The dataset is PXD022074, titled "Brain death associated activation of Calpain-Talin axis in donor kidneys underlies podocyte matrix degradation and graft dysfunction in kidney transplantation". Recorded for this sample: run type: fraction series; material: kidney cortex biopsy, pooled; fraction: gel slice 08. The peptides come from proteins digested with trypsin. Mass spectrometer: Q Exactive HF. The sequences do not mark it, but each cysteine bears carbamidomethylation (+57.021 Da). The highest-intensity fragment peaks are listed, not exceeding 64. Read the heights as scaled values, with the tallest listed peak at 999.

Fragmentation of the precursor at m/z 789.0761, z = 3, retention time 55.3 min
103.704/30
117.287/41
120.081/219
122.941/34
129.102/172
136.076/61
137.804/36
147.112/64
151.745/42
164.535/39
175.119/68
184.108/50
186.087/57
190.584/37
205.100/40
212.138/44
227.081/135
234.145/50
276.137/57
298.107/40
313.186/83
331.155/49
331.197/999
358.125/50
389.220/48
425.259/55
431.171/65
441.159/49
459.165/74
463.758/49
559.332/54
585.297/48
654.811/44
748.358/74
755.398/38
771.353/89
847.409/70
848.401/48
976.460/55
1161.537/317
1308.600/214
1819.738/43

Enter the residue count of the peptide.
It has 20 residues.

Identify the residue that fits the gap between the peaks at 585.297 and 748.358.
Observed difference: 163.061. Matching residue: tyrosine (Y). Residue mass: 163.063.

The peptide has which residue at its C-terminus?
That is arginine (R).

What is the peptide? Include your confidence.
M(ox)KIAVIGQSLFGQEVYCHLR - near certain, 99%

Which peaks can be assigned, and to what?
120.081,immonium F
136.076,immonium Y
175.119,y1
212.138,b2-CH4SO
276.137,b2
389.220,b3
425.259,y3
463.758,b9-H2O^2+
559.332,b5
585.297,y4
654.811,y10^2+
748.358,y5
847.409,y6
976.460,y7
1161.537,y9
1308.600,y10